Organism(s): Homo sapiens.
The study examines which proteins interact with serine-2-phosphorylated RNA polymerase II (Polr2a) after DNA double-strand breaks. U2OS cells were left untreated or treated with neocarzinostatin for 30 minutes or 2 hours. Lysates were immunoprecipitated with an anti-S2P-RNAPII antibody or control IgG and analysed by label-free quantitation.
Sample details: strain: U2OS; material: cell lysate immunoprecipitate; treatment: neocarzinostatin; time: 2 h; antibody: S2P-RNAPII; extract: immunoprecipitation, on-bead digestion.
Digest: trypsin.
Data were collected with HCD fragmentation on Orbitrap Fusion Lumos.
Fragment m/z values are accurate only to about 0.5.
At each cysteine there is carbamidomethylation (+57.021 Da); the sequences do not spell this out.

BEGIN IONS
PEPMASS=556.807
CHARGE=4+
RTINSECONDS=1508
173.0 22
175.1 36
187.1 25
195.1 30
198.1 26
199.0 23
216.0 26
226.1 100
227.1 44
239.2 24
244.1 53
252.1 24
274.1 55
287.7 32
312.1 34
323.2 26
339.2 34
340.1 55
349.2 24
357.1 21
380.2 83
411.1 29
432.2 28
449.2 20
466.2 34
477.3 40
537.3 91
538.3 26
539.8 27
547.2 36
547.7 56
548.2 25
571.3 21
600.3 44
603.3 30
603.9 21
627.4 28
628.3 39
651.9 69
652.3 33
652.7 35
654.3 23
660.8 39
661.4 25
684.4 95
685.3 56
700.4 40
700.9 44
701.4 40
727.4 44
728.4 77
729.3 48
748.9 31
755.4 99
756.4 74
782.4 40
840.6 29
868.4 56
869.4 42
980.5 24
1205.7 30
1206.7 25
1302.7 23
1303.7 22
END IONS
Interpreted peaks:
ion	m/z
a2	198.1
b2	226.1
b5^2	239.2
b6^2	287.7
b3	323.2
b4	380.2
b5	477.3
y10^2	603.3
y11^2	651.9
y5	654.3
y12^2	700.9
b8	728.4
y13^2	748.9
y6	782.4
y8	980.5
y10	1205.7
y10+i	1206.7
y11	1302.7
y11+i	1303.7
Match: KPPGPPPGPPPPQVVQMYGRK
Assignment confidence: 99%
Not ruled out: none found
Elemental formula: C103H162N28O25S
Calculated mass: 2223.1987 Da
Bond coverage: 12 of 20
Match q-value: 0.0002
Source protein: WW domain-binding protein 11 (WBP11, Q9Y2W2)
Protein positions: 198-218
Protein's organism: Homo sapiens
Precursor neutral mass: 2223.199 Da